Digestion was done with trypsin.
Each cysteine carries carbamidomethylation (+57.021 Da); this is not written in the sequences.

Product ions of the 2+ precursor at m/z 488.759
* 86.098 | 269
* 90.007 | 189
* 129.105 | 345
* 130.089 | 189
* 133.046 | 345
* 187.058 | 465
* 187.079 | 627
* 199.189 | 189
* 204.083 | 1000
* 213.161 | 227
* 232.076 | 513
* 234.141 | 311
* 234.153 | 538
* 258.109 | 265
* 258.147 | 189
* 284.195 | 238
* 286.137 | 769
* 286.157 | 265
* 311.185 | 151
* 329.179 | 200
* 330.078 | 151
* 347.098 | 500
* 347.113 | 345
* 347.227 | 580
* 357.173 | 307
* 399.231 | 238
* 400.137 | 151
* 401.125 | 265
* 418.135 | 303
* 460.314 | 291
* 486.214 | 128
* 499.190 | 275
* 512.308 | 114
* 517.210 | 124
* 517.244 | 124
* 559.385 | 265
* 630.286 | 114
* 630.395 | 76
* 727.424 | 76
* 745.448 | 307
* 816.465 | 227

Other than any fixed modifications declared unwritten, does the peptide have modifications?
No modification to report.

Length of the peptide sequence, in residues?
Residue count: 9.

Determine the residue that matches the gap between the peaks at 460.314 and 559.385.
The peaks are 99.071 apart, matching valine (V) with residue mass 99.068.

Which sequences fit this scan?
* CADAVIISK [very strong, 99%]

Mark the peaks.
234.141: y2
347.227: y3
460.314: y4
559.385: y5
630.395: y6
745.448: y7
816.465: y8
232.076: b2
347.098: b3
418.135: b4
517.210: b5
630.286: b6
130.089: y1-NH3
727.424: y7-H2O
400.137: b4-H2O
499.190: b5-H2O
133.046: a1
204.083: a2
213.161: VI internal
258.109: ADA internal
284.195: AVI internal
286.137: DAV internal
357.173: ADAV internal
86.098: imm. L/I